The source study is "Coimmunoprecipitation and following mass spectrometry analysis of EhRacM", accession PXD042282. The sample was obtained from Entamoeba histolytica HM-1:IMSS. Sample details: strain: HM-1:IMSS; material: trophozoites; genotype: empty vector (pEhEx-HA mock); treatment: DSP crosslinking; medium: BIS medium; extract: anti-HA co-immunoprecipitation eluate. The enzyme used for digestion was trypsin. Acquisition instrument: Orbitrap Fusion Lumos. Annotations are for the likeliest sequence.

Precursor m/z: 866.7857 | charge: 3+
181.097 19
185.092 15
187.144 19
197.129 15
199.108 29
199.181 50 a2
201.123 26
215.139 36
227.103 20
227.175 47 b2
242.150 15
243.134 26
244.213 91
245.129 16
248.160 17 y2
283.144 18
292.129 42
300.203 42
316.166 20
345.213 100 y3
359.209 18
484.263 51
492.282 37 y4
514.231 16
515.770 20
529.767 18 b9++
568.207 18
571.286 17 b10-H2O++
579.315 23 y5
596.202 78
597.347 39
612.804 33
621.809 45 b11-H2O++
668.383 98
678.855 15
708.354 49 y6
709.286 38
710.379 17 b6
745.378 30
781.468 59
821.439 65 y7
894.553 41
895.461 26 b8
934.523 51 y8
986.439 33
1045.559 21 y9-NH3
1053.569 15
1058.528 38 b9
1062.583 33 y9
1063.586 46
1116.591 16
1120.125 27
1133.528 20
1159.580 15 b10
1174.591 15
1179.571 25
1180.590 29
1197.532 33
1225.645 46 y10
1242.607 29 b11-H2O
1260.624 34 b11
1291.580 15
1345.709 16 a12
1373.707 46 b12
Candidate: LIDRPDQGYTTLYQLIESFPTK, probability 0.99
Elemental formula: C119H184N28O37
Calculated monoisotopic mass: 2597.3377 Da
Matched intensity: 40%
Backbone bonds with an ion: 15 of 21
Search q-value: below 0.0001
Protein: Long-chain-fatty-acid--CoA ligase, putative (EHI_025090, C4MB19)
Protein positions: 54-75
Species: Entamoeba histolytica
Neutral mass: 2597.335 Da